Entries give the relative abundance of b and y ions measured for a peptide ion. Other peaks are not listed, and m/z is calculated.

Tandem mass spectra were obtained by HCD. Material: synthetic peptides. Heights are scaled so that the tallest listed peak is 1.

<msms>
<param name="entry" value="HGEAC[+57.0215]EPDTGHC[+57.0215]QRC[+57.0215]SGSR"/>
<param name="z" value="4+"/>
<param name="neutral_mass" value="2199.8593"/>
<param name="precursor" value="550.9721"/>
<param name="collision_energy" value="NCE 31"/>
<m_z>175.1190 195.0876 278.1026 324.1302 342.6239 383.1663 395.1674 402.1735 425.7010 435.8560 505.7164 506.5493 555.1980 566.2351 574.2458 602.7565 626.5861 653.2804 684.2406 688.6074 710.7939 759.3203 823.8416 896.3203 903.8569 939.3754 1054.3894</m_z>
<I>0.020 0.100 0.040 0.070 0.020 0.130 0.260 0.050 0.020 0.180 0.140 0.500 0.340 0.020 0.150 0.280 0.020 0.540 0.400 0.020 0.330 1.000 0.080 0.080 0.040 0.020 0.020</I>
<label>"y1" "b2" "b5^2" "b3" "b6^2" "y9^3" "b4" "y10^3" "y7^2" "y11^3" "y8^2" "y13^3" "b5" "y5" "y9^2" "y10^2" "y16^3" "y11^2" "b6" "y18^3" "y12^2" "y13^2" "y14^2" "b8" "y15^2" "y16^2" "b10"</label>
</msms>

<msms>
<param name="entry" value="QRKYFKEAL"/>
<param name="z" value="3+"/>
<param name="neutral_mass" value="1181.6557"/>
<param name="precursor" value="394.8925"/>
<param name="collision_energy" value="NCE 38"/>
<m_z>132.1019 203.1390 285.1670 288.6663 362.2005 413.2619 426.2480 460.2766 490.7693 526.2878 576.3253 607.3450 723.3937 851.4886</m_z>
<I>1.000 0.150 0.550 0.060 0.060 0.350 0.120 0.130 0.050 0.050 0.140 0.030 0.430 0.060</I>
<label>"y1" "y2" "b2" "b4^2" "b5^2" "b3" "b6^2" "y4" "b7^2" "b8^2" "b4" "y5" "b5" "b6"</label>
</msms>

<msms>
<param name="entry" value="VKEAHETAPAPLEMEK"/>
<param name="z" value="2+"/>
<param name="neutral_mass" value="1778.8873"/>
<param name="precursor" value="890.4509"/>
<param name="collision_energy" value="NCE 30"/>
<m_z>147.1128 228.1707 276.1554 407.1959 536.2385 565.3093 566.2933 622.8353 676.8294 687.3566 694.3519 712.3480 746.3753 752.8768 776.8692 795.3995 817.4124 840.9167 866.4366 914.4652 985.5023 1034.5265 1086.5499 1215.5925 1244.6633 1352.6515 1373.7059</m_z>
<I>0.100 0.070 0.080 0.260 0.250 0.420 0.060 0.110 0.350 0.390 0.390 0.240 0.680 0.080 0.360 0.200 0.300 0.220 0.570 1.000 0.330 0.450 0.540 0.460 0.080 0.260 0.130</I>
<label>"y1" "b2" "y2" "y3" "y4" "b5" "b11^2" "b12^2" "y12^2" "b13^2" "b6" "y13^2" "y6" "b14^2" "y14^2" "b7" "y7" "y15^2" "b8" "y8" "y9" "b10" "y10" "y11" "b12" "y12" "b13"</label>
</msms>

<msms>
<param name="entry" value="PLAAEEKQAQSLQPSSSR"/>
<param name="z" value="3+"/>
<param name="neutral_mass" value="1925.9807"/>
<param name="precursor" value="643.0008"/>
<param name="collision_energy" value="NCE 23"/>
<m_z>211.1441 267.1375 282.1812 331.1668 353.2183 434.2322 436.2150 469.7507 482.2609 495.2542 533.2678 533.7800 577.2960 611.3035 633.8381 658.8495 661.3264 697.8674 723.3708 739.3985 774.4105 787.8921 823.4106 858.9292 861.4424 867.4570 915.4713 938.4942 989.5010 1060.5382 1066.5527 1153.5848 1266.6688 1394.7274</m_z>
<I>0.260 0.070 0.140 0.040 0.060 0.010 0.010 0.040 0.070 0.010 1.000 0.110 0.130 0.090 0.230 0.060 0.370 0.580 0.070 0.030 0.080 0.120 0.220 0.890 0.140 0.020 0.170 0.030 0.030 0.010 0.030 0.010 0.030 0.010</I>
<label>"b2" "y5^2" "b3" "y6^2" "b4" "b8^2" "y4" "b9^2" "b5" "y9^2" "y5" "b10^2" "b11^2" "b6" "b12^2" "y12^2" "y6" "b13^2" "y13^2" "b7" "y7" "y14^2" "y15^2" "y16^2" "y8" "b8" "y17^2" "b9" "y9" "y10" "b10" "b11" "b12" "b13"</label>
</msms>

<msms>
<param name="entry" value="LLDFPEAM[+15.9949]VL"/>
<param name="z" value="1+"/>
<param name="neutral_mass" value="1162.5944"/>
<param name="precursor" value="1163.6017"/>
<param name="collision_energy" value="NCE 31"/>
<m_z>227.1754 231.1703 342.2024 378.2057 449.2428 489.2708 586.3235 675.3382 715.3661 822.4066 933.4387 1032.5071</m_z>
<I>0.110 0.040 0.430 0.140 0.090 0.070 0.060 1.000 0.050 0.190 0.120 0.090</I>
<label>"b2" "y2" "b3" "y3" "y4" "b4" "b5" "y6" "b6" "y7" "b8" "b9"</label>
</msms>

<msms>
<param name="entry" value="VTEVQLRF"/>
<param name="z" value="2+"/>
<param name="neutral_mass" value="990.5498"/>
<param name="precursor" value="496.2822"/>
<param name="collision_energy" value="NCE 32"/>
<m_z>166.0863 201.1234 322.1874 330.1660 331.7029 429.2344 435.2714 563.3300 662.3984 791.4410 892.4887</m_z>
<I>0.080 0.220 0.080 0.060 0.020 0.010 0.130 0.400 0.540 1.000 0.610</I>
<label>"y1" "b2" "y2" "b3" "y5^2" "b4" "y3" "y4" "y5" "y6" "y7"</label>
</msms>

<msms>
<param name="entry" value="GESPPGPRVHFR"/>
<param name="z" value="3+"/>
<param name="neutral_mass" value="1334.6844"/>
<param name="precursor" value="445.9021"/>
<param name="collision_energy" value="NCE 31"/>
<m_z>175.1190 187.0713 274.1034 406.2379 434.7487 483.2750 531.8014 558.3147 575.3174</m_z>
<I>0.070 0.210 0.030 0.010 0.110 0.860 0.590 0.020 1.000</I>
<label>"y1" "b2" "b3" "y6^2" "y7^2" "y8^2" "y9^2" "y4" "y10^2"</label>
</msms>

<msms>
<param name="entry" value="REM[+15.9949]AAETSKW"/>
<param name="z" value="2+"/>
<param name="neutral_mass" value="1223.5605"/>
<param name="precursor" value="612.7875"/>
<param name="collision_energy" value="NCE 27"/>
<m_z>205.0972 286.1510 333.1921 352.6552 403.1791 420.2242 433.1864 504.2235 510.7426 521.2719 575.2606 650.3144 704.3032 805.3509 892.3829 1020.4778</m_z>
<I>0.130 0.020 0.180 0.010 0.030 0.050 0.020 0.030 0.110 0.070 0.080 0.020 0.300 0.420 1.000 0.240</I>
<label>"y1" "b2" "y2" "b6^2" "b7^2" "y3" "b3" "b4" "b9^2" "y4" "b5" "y5" "b6" "b7" "b8" "b9"</label>
</msms>

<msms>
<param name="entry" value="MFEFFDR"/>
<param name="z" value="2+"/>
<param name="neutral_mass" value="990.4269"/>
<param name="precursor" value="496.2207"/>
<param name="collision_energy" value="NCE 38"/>
<m_z>175.1190 279.1162 290.1459 408.1588 437.2143 584.2827 713.3253 860.3937</m_z>
<I>0.860 0.180 0.110 0.040 0.270 0.790 1.000 0.710</I>
<label>"y1" "b2" "y2" "b3" "y3" "y4" "y5" "y6"</label>
</msms>

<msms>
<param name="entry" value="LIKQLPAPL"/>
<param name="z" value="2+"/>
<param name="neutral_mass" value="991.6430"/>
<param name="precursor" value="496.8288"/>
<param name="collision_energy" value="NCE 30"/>
<m_z>227.1754 229.1547 300.1918 347.2365 397.2445 483.3289 510.3286 596.4130 693.4658 764.5029 766.4822 879.5662</m_z>
<I>0.030 1.000 0.040 0.020 0.060 0.060 0.020 0.120 0.020 0.190 0.170 0.030</I>
<label>"b2" "y2" "y3" "b6^2" "y4" "b4" "y5" "b5" "b6" "b7" "y7" "y8"</label>
</msms>

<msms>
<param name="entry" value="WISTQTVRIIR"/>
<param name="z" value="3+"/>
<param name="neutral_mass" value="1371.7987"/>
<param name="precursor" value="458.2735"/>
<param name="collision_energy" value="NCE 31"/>
<m_z>175.1190 300.1707 379.2558 401.2871 443.2851 493.8089 537.3250 593.8669</m_z>
<I>0.090 0.010 0.020 0.010 0.030 0.100 1.000 0.520</I>
<label>"y1" "b2" "y6^2" "y3" "y7^2" "y8^2" "y9^2" "y10^2"</label>
</msms>

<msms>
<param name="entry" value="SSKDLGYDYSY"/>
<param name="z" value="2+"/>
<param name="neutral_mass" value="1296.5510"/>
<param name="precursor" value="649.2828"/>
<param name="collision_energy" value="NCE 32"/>
<m_z>175.0713 182.0812 269.1132 303.1663 418.1932 432.1765 433.6982 531.2773 588.2988 751.3621 866.3890 1029.4524 1116.4844</m_z>
<I>0.050 1.000 0.850 0.050 0.333 0.033 0.067 0.233 0.133 0.167 0.567 0.083 0.033</I>
<label>"b2" "y1" "y2" "b3" "b4" "y3" "b8^2" "b5" "b6" "b7" "b8" "b9" "b10"</label>
</msms>

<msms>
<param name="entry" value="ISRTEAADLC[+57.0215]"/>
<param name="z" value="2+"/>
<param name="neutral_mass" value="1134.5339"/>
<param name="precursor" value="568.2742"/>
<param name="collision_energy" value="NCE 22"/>
<m_z>179.0485 201.1234 292.1326 357.2245 407.1595 422.7116 478.1966 479.2536 549.2337 587.3148 658.3519 729.3890 844.4159 957.5000</m_z>
<I>1.000 0.010 0.260 0.010 0.090 0.130 0.030 0.110 0.020 0.040 0.050 0.110 0.290 0.490</I>
<label>"y1" "b2" "y2" "b3" "y3" "b8^2" "y4" "b9^2" "y5" "b5" "b6" "b7" "b8" "b9"</label>
</msms>